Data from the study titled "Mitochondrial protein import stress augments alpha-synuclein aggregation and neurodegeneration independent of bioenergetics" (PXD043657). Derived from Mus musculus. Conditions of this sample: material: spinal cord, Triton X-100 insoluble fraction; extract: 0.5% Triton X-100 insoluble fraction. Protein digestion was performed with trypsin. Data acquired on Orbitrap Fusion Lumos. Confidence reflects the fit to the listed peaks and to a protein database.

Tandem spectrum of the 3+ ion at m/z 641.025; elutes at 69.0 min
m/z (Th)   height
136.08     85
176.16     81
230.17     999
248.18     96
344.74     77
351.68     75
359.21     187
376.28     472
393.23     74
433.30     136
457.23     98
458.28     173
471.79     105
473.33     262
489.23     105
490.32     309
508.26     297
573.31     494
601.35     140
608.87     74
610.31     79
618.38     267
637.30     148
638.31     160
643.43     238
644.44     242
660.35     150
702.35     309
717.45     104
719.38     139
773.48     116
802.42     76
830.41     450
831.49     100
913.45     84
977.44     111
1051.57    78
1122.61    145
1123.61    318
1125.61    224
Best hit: (tmt)-K(tmt)EPEFDDEPK(tmt)
Posterior probability: 0.90
Formula: C78[13C]12H140N15[15N]3O27; Backbone bonds with an ion: 4 of 9; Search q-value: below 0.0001; Precursor neutral mass: 1920.053 Da
Peaks accounted for:
230.17: cleaved tag
376.28: y1
471.79: b4^2
473.33: y2
660.35: b7^2
Likely co-fragmented peptide: (tmt)-EVDEQM(ox)LNVQNK(tmt), charge 3, m/z 641.01; its peaks: b2 458.28, y2 490.32, b3 573.31, y3 618.38, b4 702.35, y4 717.45, b5 830.41, y5 831.49, b6 977.44